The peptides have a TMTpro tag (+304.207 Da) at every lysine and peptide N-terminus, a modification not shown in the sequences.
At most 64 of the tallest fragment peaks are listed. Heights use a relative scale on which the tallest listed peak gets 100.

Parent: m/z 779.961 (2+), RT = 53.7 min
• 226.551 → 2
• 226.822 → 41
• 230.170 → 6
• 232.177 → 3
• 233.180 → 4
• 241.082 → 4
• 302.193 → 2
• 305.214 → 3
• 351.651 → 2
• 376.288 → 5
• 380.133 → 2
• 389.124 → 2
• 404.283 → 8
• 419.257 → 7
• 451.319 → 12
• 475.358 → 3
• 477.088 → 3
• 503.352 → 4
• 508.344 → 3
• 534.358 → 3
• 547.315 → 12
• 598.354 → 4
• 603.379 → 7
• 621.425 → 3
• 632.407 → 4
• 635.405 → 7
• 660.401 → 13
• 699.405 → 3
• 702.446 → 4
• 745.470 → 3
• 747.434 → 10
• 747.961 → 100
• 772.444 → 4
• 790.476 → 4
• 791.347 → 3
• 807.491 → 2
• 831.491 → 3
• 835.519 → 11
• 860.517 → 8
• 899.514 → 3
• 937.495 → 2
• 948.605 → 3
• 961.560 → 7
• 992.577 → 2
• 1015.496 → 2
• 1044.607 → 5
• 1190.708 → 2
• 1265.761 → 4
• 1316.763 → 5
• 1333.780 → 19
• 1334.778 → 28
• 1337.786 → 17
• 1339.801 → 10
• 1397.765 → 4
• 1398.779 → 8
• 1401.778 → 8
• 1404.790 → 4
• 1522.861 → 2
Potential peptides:
- NQISLTM[+15.9949]K (confidence 0.99)
PTMs: oxidation on M7 | Elemental formula: C55[13C]14H121N13[15N]4O20S | Monoisotopic mass: 1557.9046 Da | Bonds covered: 7 of 7 | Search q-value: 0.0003 | Source protein: S1 motif domain-containing protein (Bd0954, Q6MPA5) | Organism: Bdellovibrio bacteriovorus | Measured neutral mass: 1557.907 Da
Peak labels: y1 = 451.319; y2 = 598.354; y3 = 699.405; y5 = 899.514; b1 = 419.257; b2 = 547.315; b3 = 660.401; b4 = 747.434; b5 = 860.517; b6 = 961.560; y2-CH4SO = 534.358; y3-CH4SO = 635.405; y5-CH4SO = 835.519; y6-CH4SO = 948.605; b7-CH4SO = 1044.607; a3 = 632.407; prec-CH4SO²⁺ = 747.961; cleaved tag = 305.214

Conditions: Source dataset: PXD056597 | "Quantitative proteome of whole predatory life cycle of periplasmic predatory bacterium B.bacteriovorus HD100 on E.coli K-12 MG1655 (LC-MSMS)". The biological material was derived from Bdellovibrio bacteriovorus HD100. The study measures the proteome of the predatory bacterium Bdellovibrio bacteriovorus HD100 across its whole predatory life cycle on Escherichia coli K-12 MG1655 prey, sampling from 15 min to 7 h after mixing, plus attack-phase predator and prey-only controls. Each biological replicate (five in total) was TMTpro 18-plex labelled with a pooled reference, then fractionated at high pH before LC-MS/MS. The sample: strain: HD100 and K-12 MG1655; material: cell pellet; genotype: wild type; medium: Ca/HEPES buffer. Cleavage enzyme: trypsin. Analysis was carried out on Orbitrap Fusion Lumos.